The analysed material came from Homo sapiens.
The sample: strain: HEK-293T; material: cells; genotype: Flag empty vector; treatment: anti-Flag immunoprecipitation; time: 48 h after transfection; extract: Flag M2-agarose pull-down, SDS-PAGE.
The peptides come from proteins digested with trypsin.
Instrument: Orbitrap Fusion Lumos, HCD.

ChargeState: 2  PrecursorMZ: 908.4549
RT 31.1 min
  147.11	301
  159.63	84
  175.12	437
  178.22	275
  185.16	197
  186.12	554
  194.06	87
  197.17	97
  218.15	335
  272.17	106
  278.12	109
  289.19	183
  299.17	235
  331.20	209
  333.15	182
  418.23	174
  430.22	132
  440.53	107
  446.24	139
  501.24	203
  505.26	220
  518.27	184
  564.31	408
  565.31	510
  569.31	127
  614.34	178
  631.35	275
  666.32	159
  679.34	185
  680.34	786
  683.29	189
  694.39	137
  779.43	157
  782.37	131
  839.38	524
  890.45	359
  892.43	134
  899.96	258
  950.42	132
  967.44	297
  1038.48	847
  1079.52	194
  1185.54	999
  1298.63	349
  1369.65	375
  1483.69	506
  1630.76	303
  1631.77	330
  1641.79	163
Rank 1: [Carbamidomethyl]-KFNALFAQGNYSEAAK 0.85
Mods: carbamidomethylation on the N-terminus | Chemical formula: C82H122N22O25 | Monoisotopic mass: 1814.8951 Da | Bond coverage: 14 of 15 | Source protein: Clathrin heavy chain 1 (CLTC, Q00610) | Location: 367-382 | Residues whose order the peaks leave open: N10-Y11
Peak assignments: y1 = 147.11, y2 = 218.15, y3 = 289.19, y4 = 418.23, y5 = 505.26, y7 = 782.37, y8 = 839.38, y9 = 967.44, y10 = 1038.48, y11 = 1185.54, y12 = 1298.63, y13 = 1369.65, y14 = 1483.69, y15 = 1630.76, b1 = 186.12, b4 = 518.27, b5 = 631.35, y9-NH3 = 950.42, b4-NH3 = 501.24, b5-NH3 = 614.34, p-NH3++ = 899.96, int. NAL = 299.17, int. FNA = 333.15, y15 iso1 = 1631.77